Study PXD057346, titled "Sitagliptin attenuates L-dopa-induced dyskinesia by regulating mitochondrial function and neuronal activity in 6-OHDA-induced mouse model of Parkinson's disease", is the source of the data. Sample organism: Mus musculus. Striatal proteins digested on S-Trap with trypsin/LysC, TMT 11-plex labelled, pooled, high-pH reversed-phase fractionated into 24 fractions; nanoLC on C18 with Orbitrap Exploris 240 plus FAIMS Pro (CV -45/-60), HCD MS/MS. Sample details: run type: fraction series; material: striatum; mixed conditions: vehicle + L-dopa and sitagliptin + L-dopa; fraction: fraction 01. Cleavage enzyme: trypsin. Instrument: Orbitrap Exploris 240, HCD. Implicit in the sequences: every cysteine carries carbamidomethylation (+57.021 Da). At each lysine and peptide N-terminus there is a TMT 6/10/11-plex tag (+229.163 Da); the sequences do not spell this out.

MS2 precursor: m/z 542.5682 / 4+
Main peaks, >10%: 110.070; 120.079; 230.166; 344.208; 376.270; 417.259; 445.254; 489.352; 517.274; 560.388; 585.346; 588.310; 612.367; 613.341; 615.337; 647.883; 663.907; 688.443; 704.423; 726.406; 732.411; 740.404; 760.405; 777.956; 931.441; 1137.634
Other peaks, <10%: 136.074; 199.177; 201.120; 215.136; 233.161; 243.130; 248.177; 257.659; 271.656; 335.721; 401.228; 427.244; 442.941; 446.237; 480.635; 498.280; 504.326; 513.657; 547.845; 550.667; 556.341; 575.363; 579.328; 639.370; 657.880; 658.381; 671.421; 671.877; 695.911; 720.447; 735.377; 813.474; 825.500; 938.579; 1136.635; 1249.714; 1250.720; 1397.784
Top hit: NTPAFLAERLHQALK
Match probability: 99%
Runners-up: none in contention
PTMs: only the fixed ones
Chemical formula: C93[13C]8H165N25[15N]2O25
Precursor error: -11.2 ppm
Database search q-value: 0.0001
Source protein: Annexin A3 (Anxa3, O35639)
Species: Mus musculus
Neutral mass: 2166.244 Da
Labelled peaks: 110.07 = H immonium | 120.08 = F immonium | 230.17 = tag ion | 344.21 = b1+ | 376.27 = y1+ | 417.26 = a2+ | 427.24 = b2-H2O+ | 445.25 = b2+ | 489.35 = y2+ | 547.85 = y7++ | 560.39 = y3+ | 585.35 = a4+ | 612.37 = y8++ | 613.34 = b4+ | 615.34 = b9++ | 639.37 = y9-NH3++ | 647.88 = y9++ | 671.42 = y4-NH3+ | 671.88 = b10++ | 688.44 = y4+ | 695.91 = y10-NH3++ | 704.42 = y10++ | 732.41 = a5+ | 740.40 = b11++ | 760.41 = b5+ | 777.96 = y11++ | 813.47 = y12++ | 825.50 = y5+ | 938.58 = y6+